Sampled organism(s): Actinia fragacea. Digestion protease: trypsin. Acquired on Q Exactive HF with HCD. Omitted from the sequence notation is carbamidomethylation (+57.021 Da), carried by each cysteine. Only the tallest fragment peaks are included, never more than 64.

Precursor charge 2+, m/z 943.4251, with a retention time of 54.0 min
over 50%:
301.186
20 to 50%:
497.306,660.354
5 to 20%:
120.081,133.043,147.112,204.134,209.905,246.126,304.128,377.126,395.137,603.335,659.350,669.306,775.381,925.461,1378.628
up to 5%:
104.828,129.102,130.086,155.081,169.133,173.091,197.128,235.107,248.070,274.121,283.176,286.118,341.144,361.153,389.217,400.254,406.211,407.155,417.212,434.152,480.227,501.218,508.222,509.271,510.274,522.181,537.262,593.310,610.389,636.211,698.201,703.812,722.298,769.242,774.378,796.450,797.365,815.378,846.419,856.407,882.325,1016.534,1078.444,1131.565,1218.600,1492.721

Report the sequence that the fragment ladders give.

The precursor has m/z 943.4251 and charge 2+, which gives a neutral mass of 1884.836 Da.

y ladder, starting at 19.018 for water plus a proton, read from the C-terminus:
y1 147.112: +128.094 = K
y2 204.134: +57.022 = G
y3 301.186: +97.052 = P
y4 400.254: +99.068 = V
y5 497.306: +97.052 = P
y6 610.389: +113.083 = L/I
y 796.450: +186.061 = maybe W, or A + D, or E + G; order not shown
y 1016.534: +220.084 = maybe G + Y; order not shown
y 1131.565: +115.031 = D
y 1218.600: +87.035 = S
y 1378.628: +160.028 = C(+57.02)
What remains between the final y ion and the whole peptide (MH+)? 507.21 = an open gap

b series, N-terminal residue first, counted from a proton (1.007):
b2 235.107: +234.100 = maybe A + Y, or F + S, or H + P; order not shown
b3 395.137: +160.030 = C(+57.02)
b4 508.222: +113.085 = L/I

Result: <234.100>CLCSD<220.084><186.061>LPVPGK, incomplete where a mass is shown. I and L are not distinguished.

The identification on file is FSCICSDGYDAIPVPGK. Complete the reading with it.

FS accounts for the 234.100 gap (calc. 234.100).
GY accounts for the 220.084 gap (calc. 220.085).
DA accounts for the 186.061 gap (calc. 186.064).
Peptide mass: 1884.839 Da (calculated).

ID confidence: 0.99
Ion assignments: y(1) (147.112); y(2) (204.134); y(3) (301.186); y(4) (400.254); y(5) (497.306); y(6) (610.389); y(8) (796.450); y(10) (1016.534); y(11) (1131.565); y(12) (1218.600); y(13) (1378.628); b(2) (235.107); b(3) (395.137); b(4) (508.222); y(1)-18 (129.102); y(1)-17 (130.086); y(3)-18 (283.176); b(3)-18 (377.126); a(4) (480.227); internal-PG (155.081); internal-PV-28 (169.133); internal-PV (197.128); internal-CI-28 (246.126); internal-SC (248.070); internal-CI (274.121); internal-SCI (361.153); internal-GYDA (407.155); internal-CIC (434.152); immonium F (120.081); immonium C(cam) (133.043)